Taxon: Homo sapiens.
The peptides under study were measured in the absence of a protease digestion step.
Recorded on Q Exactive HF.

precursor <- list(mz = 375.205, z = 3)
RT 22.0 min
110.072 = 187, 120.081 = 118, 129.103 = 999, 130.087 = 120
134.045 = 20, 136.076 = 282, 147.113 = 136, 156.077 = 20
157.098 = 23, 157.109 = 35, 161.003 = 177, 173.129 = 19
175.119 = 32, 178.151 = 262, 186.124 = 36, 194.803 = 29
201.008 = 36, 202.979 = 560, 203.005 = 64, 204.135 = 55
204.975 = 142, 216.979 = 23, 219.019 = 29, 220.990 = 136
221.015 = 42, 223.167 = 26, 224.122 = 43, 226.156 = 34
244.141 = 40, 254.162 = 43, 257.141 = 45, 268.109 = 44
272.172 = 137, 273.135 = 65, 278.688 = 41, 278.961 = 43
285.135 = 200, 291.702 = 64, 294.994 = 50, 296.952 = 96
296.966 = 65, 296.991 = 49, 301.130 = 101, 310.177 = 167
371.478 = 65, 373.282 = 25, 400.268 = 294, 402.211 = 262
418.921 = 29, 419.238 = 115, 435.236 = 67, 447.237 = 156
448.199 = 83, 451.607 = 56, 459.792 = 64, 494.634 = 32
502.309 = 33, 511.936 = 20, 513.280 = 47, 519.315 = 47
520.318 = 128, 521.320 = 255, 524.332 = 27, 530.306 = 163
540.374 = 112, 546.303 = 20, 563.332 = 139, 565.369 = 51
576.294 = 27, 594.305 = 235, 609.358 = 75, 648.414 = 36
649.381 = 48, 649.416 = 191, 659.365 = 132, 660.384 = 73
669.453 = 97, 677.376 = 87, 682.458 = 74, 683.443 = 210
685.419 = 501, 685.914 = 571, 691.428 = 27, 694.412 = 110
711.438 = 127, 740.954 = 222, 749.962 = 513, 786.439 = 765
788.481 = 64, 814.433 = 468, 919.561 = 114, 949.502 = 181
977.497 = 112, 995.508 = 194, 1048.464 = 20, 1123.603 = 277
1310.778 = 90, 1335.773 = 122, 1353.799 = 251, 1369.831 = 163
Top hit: RSTGKFHYK
P(correct): 0.99
Modified residues: none
Molecular formula: C51H78N16O13
Share of listed intensity explained: 39%
Backbone bonds with an ion: 6 of 8
Protein match: Autophagy-related protein 101 (ATG101, Q9BSB4)
Protein positions: 32-40
Taxon: Homo sapiens
Order not fixed by the main ion series: R1-S2, T3-G4
Fragment annotation:
mz,ion
129.103,y1-H2O
786.439,a7
814.433,b7
136.076,imm Y
1123.603,p
402.211,b4
594.305,y4
110.072,imm H
949.502,a8
310.177,y2
530.306,b5
447.237,y3
147.113,y1
659.365,b6-H2O
130.087,y1-NH3
120.081,imm F
977.497,b8
677.376,b6
448.199,int FHY
649.381,a6
513.280,b5-NH3
257.141,b5-NH3++
224.122,y3++
244.141,b2
502.309,a5
576.294,y4-H2O
Probable second peptide in the scan: RLRRQPKYPRK, 4+, precursor 375.24. Ions: y3 400.268, y4 563.332, y5 691.428, y6 788.481